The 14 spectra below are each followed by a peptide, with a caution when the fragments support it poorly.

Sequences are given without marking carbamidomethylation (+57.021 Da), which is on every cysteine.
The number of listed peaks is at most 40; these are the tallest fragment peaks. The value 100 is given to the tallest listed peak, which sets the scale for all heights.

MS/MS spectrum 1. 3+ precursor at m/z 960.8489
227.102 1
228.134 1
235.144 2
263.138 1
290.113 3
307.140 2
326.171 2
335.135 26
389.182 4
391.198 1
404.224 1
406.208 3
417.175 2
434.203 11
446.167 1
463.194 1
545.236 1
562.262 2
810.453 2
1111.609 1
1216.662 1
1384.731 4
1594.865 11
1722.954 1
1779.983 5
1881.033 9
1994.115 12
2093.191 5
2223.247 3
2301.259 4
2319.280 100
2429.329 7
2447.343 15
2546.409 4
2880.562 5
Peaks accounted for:
m/z 404.224: y4
m/z 1384.731: y14
m/z 1594.865: y16 +PI
m/z 1722.954: y17 +K
m/z 1779.983: y18 +G
m/z 1881.033: y19 +T
m/z 1994.115: y20 +I
m/z 2093.191: y21 +V
m/z 1111.609: y22(2+) +E
m/z 2319.280: y23 +P
m/z 2447.343: y24 +Q
m/z 2546.409: y25 +V
m/z 335.135: b3 +GNY
m/z 434.203: b4 +V
m/z 562.262: b5 +Q
m/z 2301.259: y23-18
m/z 2429.329: y24-18
m/z 417.175: b4-17
m/z 545.236: b5-17
m/z 307.140: a3
m/z 406.208: a4
m/z 227.102: internal PE
m/z 228.134: internal VQ
m/z 235.144: internal YV-28
m/z 263.138: internal YV
m/z 326.171: internal PEV
m/z 391.198: internal YVQ
Peptide: GNYVQPEVITGKPIPIGGSLGRNEATGR
Posterior probability: 90%
Calculated mass: 2879.5254 Da
Order not fixed by the main ion series: G1-Y3, P13-I14, P15-E24, A25-R28

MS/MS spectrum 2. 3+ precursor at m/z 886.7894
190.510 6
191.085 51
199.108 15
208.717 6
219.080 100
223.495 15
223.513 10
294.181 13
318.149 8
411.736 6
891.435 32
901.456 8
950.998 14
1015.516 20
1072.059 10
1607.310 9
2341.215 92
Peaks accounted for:
m/z 891.435: y8
m/z 901.456: y16(2+)
m/z 950.998: y17(2+) +V
m/z 1015.516: y18(2+) +E
m/z 1072.059: y19(2+) +L
m/z 2341.215: y21 +PT
m/z 219.080: b2 +SM
m/z 318.149: b3 +V
m/z 191.085: a2
m/z 199.108: internal PT
Peptide: SMVPTLEVNDVLVVRDGGSWDTLR
Posterior probability: 90%
Calculated mass: 2657.3483 Da
Order not fixed by the main ion series: S1-M2, P4-T5, N9-D16, G17-R24

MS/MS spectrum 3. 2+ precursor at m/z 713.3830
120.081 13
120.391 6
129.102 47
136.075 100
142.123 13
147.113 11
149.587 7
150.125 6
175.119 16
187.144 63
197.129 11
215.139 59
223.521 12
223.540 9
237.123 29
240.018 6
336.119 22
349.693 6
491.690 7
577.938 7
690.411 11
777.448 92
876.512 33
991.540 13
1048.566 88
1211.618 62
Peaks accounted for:
m/z 175.119: y1 +R
m/z 690.411: y6
m/z 777.448: y7 +S
m/z 876.512: y8 +V
m/z 991.540: y9 +D
m/z 1048.566: y10 +G
m/z 1211.618: y11 +Y
m/z 215.139: b2 +IT
m/z 197.129: b2-18
m/z 187.144: a2
m/z 336.119: internal YGD
m/z 136.075: imm(Y)
Peptide: ITYGDVSTSITLR
Posterior probability: 99%
Calculated mass: 1424.7511 Da
Order not fixed by the main ion series: I1-T2, T8-L12

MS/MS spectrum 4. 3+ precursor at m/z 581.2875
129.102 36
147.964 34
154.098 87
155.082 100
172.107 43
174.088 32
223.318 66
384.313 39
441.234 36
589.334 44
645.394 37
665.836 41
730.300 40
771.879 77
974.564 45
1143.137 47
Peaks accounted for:
m/z 589.334: y5
m/z 665.836: y11(2+)
m/z 771.879: y13(2+) +PD
m/z 172.107: a2
Peptide: QAPDENRNLDETLAR
Posterior probability: 60%

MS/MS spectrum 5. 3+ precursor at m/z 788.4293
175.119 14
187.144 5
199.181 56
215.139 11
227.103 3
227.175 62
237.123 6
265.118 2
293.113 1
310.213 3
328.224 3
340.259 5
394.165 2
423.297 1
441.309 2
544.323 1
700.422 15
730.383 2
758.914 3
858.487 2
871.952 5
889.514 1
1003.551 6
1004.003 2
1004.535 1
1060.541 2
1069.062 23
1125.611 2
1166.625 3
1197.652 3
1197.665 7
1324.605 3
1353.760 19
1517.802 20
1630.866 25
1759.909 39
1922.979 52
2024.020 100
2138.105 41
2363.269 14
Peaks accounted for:
m/z 175.119: y1 +R
m/z 700.422: y5
m/z 1353.760: y11
m/z 758.914: y12(2+) +Y
m/z 1630.866: y13 +N
m/z 1759.909: y14 +E
m/z 1922.979: y15 +Y
m/z 2024.020: y16 +T
m/z 1069.062: y17(2+) +I
m/z 227.175: b2 +IL
m/z 340.259: b3 +I
m/z 441.309: b4 +T
m/z 871.952: y14-17(2+)
m/z 1004.003: y16-17(2+)
m/z 1060.541: y17-17(2+)
m/z 423.297: b4-18
m/z 199.181: a2
m/z 2363.269: p
m/z 187.144: internal IT-28
m/z 215.139: internal IT
m/z 227.103: internal PE
m/z 237.123: internal TY-28
m/z 265.118: internal TY
m/z 293.113: internal YE
m/z 310.213: internal LIT-18
m/z 328.224: internal LIT
Peptide: ILITYENYPELKADQQLRR
Posterior probability: 99%
Calculated mass: 2362.2645 Da
Order not fixed by the main ion series: P9-D14, Q15-R18

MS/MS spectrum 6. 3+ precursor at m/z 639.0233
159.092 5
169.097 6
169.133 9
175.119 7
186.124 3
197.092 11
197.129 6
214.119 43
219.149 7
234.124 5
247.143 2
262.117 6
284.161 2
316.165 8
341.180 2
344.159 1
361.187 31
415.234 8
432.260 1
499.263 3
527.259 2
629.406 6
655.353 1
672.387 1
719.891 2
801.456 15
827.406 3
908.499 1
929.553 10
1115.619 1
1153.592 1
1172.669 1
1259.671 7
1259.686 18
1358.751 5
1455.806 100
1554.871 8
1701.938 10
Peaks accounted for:
m/z 175.119: y1 +R
m/z 629.406: y5
m/z 801.456: y7 +GD
m/z 929.553: y8 +K
m/z 1259.686: y11 +SGW
m/z 1358.751: y12 +V
m/z 1455.806: y13 +P
m/z 1554.871: y14 +V
m/z 1701.938: y15 +F
m/z 908.499: y16(2+) +N
m/z 214.119: b2 +VN
m/z 361.187: b3 +F
m/z 719.891: y13-17(2+)
m/z 197.092: b2-17
m/z 344.159: b3-17
m/z 186.124: a2
m/z 169.133: internal VP-28
m/z 197.129: internal VP
m/z 219.149: internal FV-28
m/z 234.124: internal NF-28
m/z 247.143: internal FV
m/z 262.117: internal NF
m/z 284.161: internal PVS
m/z 341.180: internal PVSG
m/z 527.259: internal PVSGW
m/z 655.353: internal PVSGWK
m/z 159.092: imm(W)
Peptide: VNFVPVSGWKGDNLVKR
Posterior probability: 99%
Calculated mass: 1914.0476 Da
Order not fixed by the main ion series: S7-W9, G11-D12, N13-K16

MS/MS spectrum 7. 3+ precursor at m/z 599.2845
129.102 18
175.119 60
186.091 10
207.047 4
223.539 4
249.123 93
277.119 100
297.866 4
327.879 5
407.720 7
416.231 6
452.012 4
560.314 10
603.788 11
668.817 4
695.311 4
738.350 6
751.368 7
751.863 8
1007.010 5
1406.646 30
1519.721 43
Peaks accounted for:
m/z 175.119: y1 +R
m/z 416.231: y6(2+)
m/z 603.788: y9(2+) +MED
m/z 1406.646: y11 +AE
m/z 1519.721: y12 +L
m/z 277.119: b2 +FE
m/z 407.720: y6-17(2+)
m/z 695.311: y11-17(2+)
m/z 751.368: y12-18(2+)
m/z 249.123: a2
m/z 751.863: y12-18(2+) iso1
Peptide: FELAEMEDTRENRR
Posterior probability: 90%
Calculated mass: 1794.8319 Da
Order not fixed by the main ion series: F1-E2, A4-E5, M6-D8, T9-R13

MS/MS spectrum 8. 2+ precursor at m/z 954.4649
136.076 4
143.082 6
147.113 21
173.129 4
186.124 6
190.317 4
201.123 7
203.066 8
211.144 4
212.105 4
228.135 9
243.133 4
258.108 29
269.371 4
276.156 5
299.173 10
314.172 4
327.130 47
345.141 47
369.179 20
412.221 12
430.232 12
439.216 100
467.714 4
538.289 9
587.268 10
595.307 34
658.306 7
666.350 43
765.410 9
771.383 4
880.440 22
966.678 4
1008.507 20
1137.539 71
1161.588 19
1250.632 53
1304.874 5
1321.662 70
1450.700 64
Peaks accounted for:
m/z 147.113: y1 +K
m/z 276.156: y2 +E
m/z 439.216: y3 +Y
m/z 538.289: y4 +V
m/z 595.307: y5 +G
m/z 666.350: y6 +A
m/z 765.410: y7 +V
m/z 880.440: y8 +D
m/z 1008.507: y9 +Q
m/z 1137.539: y10 +E
m/z 1250.632: y11 +L
m/z 1321.662: y12 +A
m/z 1450.700: y13 +E
m/z 143.082: b2 +AA
m/z 258.108: b3 +D
m/z 345.141: b4 +S
m/z 587.268: b6 +IE
m/z 658.306: b7 +A
m/z 771.383: b8 +L
m/z 327.130: b4-18
m/z 173.129: internal SI-28
m/z 201.123: internal SI
m/z 203.066: internal DS
m/z 228.135: internal VAG
m/z 243.133: internal IE
m/z 314.172: internal IEA
m/z 136.076: imm(Y)
Peptide: AADSIEALEQDVAGVYEK
Posterior probability: 99%
Calculated mass: 1906.9160 Da
Order not fixed by the main ion series: none

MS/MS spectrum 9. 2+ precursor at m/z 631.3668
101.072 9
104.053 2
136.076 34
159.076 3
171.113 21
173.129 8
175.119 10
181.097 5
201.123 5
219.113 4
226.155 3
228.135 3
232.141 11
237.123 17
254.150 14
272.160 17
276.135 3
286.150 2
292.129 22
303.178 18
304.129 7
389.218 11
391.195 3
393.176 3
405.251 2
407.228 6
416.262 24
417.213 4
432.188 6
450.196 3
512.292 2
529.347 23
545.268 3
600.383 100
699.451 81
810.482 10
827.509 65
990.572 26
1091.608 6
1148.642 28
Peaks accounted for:
m/z 175.119: y1 +R
m/z 232.141: y2 +G
m/z 303.178: y3 +A
m/z 416.262: y4 +L
m/z 529.347: y5 +I
m/z 600.383: y6 +A
m/z 699.451: y7 +V
m/z 827.509: y8 +Q
m/z 990.572: y9 +Y
m/z 1148.642: y11 +GT
m/z 171.113: b2 +IG
m/z 272.160: b3 +T
m/z 286.150: y3-17
m/z 810.482: y8-17
m/z 254.150: b3-18
m/z 417.213: b4-18
m/z 545.268: b5-18
m/z 159.076: internal GT
m/z 228.135: internal QV
m/z 292.129: internal YQ
m/z 391.195: internal YQV
m/z 393.176: internal TYQ
m/z 450.196: internal GTYQ
m/z 101.072: imm(Q)
m/z 136.076: imm(Y)
Peptide: IGTYQVAILAGR
Posterior probability: 99%
Calculated mass: 1260.7190 Da
Order not fixed by the main ion series: none

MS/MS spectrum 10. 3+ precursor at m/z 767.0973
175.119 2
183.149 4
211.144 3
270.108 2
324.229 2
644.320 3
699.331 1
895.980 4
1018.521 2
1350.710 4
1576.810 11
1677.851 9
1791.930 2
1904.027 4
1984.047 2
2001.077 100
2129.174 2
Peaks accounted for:
m/z 175.119: y1 +R
m/z 1350.710: y12
m/z 1576.810: y14 +PE
m/z 1677.851: y15 +T
m/z 895.980: y16(2+) +L
m/z 1904.027: y17 +L
m/z 2001.077: y18 +P
m/z 2129.174: y19 +K
m/z 1984.047: y18-17
m/z 183.149: internal PL-28
m/z 211.144: internal PL
m/z 324.229: internal PLL
Peptide: GLKPLLTPEERAQYAITAATR
Posterior probability: 90%
Calculated mass: 2298.2696 Da
Order not fixed by the main ion series: G1-L2, P8-E9, E10-T20

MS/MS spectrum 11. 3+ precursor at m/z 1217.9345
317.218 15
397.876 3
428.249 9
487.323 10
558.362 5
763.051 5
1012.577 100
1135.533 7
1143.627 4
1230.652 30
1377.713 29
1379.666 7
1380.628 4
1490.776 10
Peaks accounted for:
m/z 317.218: y3 +GLK
m/z 487.323: y5 +GL
m/z 558.362: y6 +A
m/z 1012.577: y11
m/z 1143.627: y12 +M
m/z 1230.652: y13 +S
m/z 1377.713: y14 +F
m/z 1490.776: y15 +L
m/z 428.249: b4
Peptide: KALDQYSDTLEDYKSFQELFSMPANTAAGLGLK
Posterior probability: 90%
Calculated mass: 3650.7814 Da
Order not fixed by the main ion series: K1-D4, Q5-E18, P23-A27, G29-L30, G31-K33

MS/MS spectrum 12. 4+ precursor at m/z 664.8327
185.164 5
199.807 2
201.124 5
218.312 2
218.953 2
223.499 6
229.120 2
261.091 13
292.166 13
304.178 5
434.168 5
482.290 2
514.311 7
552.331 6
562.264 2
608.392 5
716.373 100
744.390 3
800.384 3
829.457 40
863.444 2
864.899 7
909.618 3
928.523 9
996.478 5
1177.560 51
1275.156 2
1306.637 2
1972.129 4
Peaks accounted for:
m/z 434.168: y3 +HDY
m/z 562.264: y4 +K
m/z 1177.560: y9
m/z 800.384: y12(2+) +MYK
m/z 864.899: y13(2+) +E
m/z 304.178: b2 +RF
m/z 514.311: b4 +PL
m/z 716.373: b6 +SD
m/z 829.457: b7 +L
m/z 928.523: b8 +V
m/z 292.166: b5-18(2+)
m/z 201.124: internal LS
m/z 229.120: internal DL
m/z 261.091: internal EM
m/z 744.390: internal PFLEEK
Peptide: RFPLSDLVEMYKPFLEEKHDY
Posterior probability: 90%
Calculated mass: 2655.3043 Da
Order not fixed by the main ion series: R1-F2, P3-L4, S5-D6, M10-K12, P13-E17, H19-Y21

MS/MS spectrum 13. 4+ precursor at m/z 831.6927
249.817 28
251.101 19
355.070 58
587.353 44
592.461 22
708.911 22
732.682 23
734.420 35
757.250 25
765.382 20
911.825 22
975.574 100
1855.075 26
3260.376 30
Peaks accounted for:
m/z 587.353: y6
m/z 734.420: y7 +F
m/z 975.574: y9 +LQ
m/z 251.101: b2 +SY
Peptide: SYVFLNPDRVALQDVTGQMTILQFAQAGLK
Posterior probability: 60%

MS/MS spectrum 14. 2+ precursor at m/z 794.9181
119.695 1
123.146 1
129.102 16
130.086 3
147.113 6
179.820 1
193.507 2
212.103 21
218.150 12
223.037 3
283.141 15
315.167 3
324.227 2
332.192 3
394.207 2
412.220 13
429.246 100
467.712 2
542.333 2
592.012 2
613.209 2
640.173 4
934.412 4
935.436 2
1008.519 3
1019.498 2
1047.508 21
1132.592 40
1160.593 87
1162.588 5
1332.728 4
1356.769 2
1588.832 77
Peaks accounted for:
m/z 147.113: y1 +K
m/z 218.150: y2 +A
m/z 332.192: y3 +N
m/z 429.246: y4 +P
m/z 542.333: y5 +I
m/z 934.412: b8
m/z 467.712: b8(2+)
m/z 1047.508: b9 +I
m/z 1160.593: b10 +I
m/z 129.102: y1-18
m/z 130.086: y1-17
m/z 315.167: y3-17
m/z 412.220: y4-17
m/z 1132.592: a10
m/z 1588.832: p
m/z 212.103: internal PN
m/z 283.141: internal PNA
m/z 324.227: internal IIP
Peptide: CQADRGFVIIPNAK
Posterior probability: 90%
Calculated mass: 1587.8191 Da
Order not fixed by the main ion series: C1-V8

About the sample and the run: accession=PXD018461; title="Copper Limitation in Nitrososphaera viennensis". Organism: Nitrososphaera viennensis EN76. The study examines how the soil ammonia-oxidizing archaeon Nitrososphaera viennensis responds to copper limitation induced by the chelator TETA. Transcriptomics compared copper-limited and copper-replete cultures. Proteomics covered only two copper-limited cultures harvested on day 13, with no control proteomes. Digestion: trypsin. Spectra were acquired on Q Exactive Plus. Processing: isotope clusters collapsed and converted to charge 1; other peaks left as measured.